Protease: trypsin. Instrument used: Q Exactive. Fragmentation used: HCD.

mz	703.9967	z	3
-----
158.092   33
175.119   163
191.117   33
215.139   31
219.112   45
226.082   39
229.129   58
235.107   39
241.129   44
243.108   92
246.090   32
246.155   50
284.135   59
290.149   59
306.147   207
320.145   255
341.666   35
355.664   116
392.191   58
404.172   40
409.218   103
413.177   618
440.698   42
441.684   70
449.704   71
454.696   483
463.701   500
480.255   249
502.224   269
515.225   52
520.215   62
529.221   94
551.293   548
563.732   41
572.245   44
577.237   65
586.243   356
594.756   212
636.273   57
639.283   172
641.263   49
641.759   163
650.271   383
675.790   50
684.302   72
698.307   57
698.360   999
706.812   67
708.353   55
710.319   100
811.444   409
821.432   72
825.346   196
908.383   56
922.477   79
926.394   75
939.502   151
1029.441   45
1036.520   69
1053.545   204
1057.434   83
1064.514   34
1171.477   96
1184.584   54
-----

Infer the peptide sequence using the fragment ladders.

For the precursor at m/z 703.9967 in charge state 3+, the neutral mass is 2108.968 Da.

Beginning at water plus a proton (19.018), read the y ions from the C-terminus:
y1 175.119: +156.101 = R
y2 246.155: +71.036 = A
y3 409.218: +163.063 = Y
y4 480.255: +71.037 = A
y5 551.293: +71.038 = A
y6 698.360: +147.067 = F
y7 811.444: +113.084 = L/I
y8 939.502: +128.058 = Q
y9 1053.545: +114.043 = N
y10 1184.584: +131.039 = M
Delta mass, final y ion to intact peptide (MH+): 925.39 = a stretch of undetermined residues

b series | from N-terminus | start H+ (1.007):
b? 502.224: +501.217 = a stretch of undetermined residues
b? 639.283: +137.059 = H
b? 710.319: +71.036 = A
b? 825.346: +115.027 = D
b? 926.394: +101.048 = T
b? 1057.434: +131.040 = M
b? 1171.477: +114.043 = N

Combined: [501.217 Da]HADTMNQLFAAYAR. These steps give only the mass of each gap. Each L may be isoleucine.

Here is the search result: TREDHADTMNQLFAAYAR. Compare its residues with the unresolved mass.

The gap of 501.217 is TRED, calculated 501.218.
The whole peptide comes to 2108.970 Da, against 2108.968 measured.

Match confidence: very high
Annotated peaks:
m/z 158.092: y1-NH3
m/z 175.119: y1
m/z 191.117: int FA-CO
m/z 219.112: int FA
m/z 229.129: y2-NH3
m/z 235.107: int AY
m/z 241.129: b2-NH3
m/z 243.108: int NQ
m/z 246.090: int MN
m/z 246.155: y2
m/z 290.149: int FAA
m/z 320.145: b5 2+
m/z 355.664: b6 2+
m/z 392.191: y3-NH3
m/z 404.172: b7-H2O 2+
m/z 409.218: y3
m/z 413.177: b7 2+
m/z 454.696: b8-H2O 2+
m/z 463.701: b8 2+
m/z 480.255: y4
m/z 502.224: b4
m/z 520.215: b9-H2O 2+
m/z 529.221: b9 2+
m/z 551.293: y5
m/z 577.237: b10-H2O 2+
m/z 586.243: b10 2+
m/z 639.283: b5
m/z 641.263: b11-H2O 2+
m/z 641.759: b11-NH3 2+
m/z 650.271: b11 2+
m/z 698.360: y6
m/z 706.812: b12 2+
m/z 710.319: b6
m/z 811.444: y7
m/z 825.346: b7
m/z 908.383: b8-H2O
m/z 922.477: y8-NH3
m/z 926.394: b8
m/z 939.502: y8
m/z 1029.441: a9
m/z 1036.520: y9-NH3
m/z 1053.545: y9
m/z 1057.434: b9
m/z 1171.477: b10
m/z 1184.584: y10